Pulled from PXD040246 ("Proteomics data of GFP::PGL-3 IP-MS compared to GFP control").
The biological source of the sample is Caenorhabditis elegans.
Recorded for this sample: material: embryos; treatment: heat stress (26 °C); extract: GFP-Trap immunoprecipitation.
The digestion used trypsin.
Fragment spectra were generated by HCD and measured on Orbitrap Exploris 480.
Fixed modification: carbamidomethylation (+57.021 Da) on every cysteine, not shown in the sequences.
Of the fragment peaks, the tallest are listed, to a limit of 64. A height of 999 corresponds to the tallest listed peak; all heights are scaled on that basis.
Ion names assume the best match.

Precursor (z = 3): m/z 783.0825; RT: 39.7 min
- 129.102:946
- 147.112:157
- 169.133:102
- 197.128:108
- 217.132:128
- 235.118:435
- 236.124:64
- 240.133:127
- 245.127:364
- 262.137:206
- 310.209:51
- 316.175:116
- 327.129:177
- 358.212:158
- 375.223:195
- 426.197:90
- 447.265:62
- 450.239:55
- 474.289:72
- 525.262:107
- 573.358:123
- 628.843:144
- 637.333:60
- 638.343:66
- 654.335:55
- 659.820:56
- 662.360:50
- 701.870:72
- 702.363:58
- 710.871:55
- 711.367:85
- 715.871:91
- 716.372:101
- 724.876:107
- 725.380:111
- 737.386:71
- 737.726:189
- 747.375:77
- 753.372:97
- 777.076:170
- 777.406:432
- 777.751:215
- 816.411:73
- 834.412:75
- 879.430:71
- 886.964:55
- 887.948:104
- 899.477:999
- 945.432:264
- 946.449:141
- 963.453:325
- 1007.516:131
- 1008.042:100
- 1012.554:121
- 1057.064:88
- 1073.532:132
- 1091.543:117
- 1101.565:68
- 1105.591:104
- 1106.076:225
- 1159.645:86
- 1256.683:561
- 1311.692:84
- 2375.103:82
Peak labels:
147.112	y(1)
262.137	y(2)
375.223	y(3)
474.289	y(4)
573.358	y(5)
899.477	y(8)
450.239	y(8)(2+)
1012.554	y(9)
1159.645	y(10)
1256.683	y(11)
628.843	y(11)(2+)
1007.516	y(18)(2+)
1057.064	y(19)(2+)
1105.591	y(20)(2+)
737.386	y(20)(3+)
235.118	b(2)
447.265	b(4)
747.375	b(7)
834.412	b(8)
963.453	b(9)
1091.543	b(10)
724.876	b(13)(2+)
887.948	b(16)(2+)
129.102	y(1)-H2O
316.175	b(3)-H2O
816.411	b(8)-H2O
945.432	b(9)-H2O
1073.532	b(10)-H2O
659.820	b(12)-NH3(2+)
715.871	b(13)-H2O(2+)
716.372	b(13)-NH3(2+)
879.430	b(16)-NH3(2+)
777.076	p-H2O(3+)
777.406	p-NH3(3+)
169.133	internal PV-CO
197.128	internal PV
217.132	internal PF-CO
245.127	internal PF
310.209	internal PVI
327.129	internal PND
358.212	internal PFI
426.197	internal PNDV
525.262	internal PNDVV
725.380	b(13)(2+) M+1
Call: HPVIEGNSEKPFIPNDVVLDK - 99%
PTMs: none
Molecular formula: C106H167N27O33
Theoretical neutral mass: 2346.2220 Da
Mass error: +1.6 ppm
Explained intensity: 81%
From protein: DNA mismatch repair proteins mutS family domain-containing protein (msh-2, Q9TXR4)
Residues: 611-631
Protein's organism: Caenorhabditis elegans
Order taken from the database: E5-N7, P14-D16